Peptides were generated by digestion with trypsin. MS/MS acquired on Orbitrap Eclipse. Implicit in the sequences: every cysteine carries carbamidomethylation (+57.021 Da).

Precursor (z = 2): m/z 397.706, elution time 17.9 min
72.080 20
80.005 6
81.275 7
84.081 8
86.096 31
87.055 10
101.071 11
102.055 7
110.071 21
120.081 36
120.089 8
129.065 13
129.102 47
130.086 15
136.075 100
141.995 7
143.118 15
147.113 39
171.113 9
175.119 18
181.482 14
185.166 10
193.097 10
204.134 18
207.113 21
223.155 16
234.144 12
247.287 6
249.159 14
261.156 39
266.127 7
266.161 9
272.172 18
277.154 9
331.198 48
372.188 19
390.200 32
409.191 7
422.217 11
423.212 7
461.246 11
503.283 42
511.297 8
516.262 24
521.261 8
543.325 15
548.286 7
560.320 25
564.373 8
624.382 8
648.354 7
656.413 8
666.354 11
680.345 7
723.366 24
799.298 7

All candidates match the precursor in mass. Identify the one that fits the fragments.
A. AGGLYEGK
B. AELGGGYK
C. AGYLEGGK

Chosen: C (AGYLEGGK). How many b and y ions does each candidate match? 5 for A, 2 for B and 7 for C.

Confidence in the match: 99%
Identified fragments:
147.113 → y(1)
204.134 → y(2)
261.156 → y(3)
390.200 → y(4)
503.283 → y(5)
723.366 → y(7)
129.065 → b(2)
129.102 → y(1)-H2O
130.086 → y(1)-NH3
372.188 → y(4)-H2O
101.071 → a(2)
249.159 → int. YL-CO
277.154 → int. YL
84.081 → Imm-K-NH3
86.096 → Imm-L/I
102.055 → Imm-E
136.075 → Imm-Y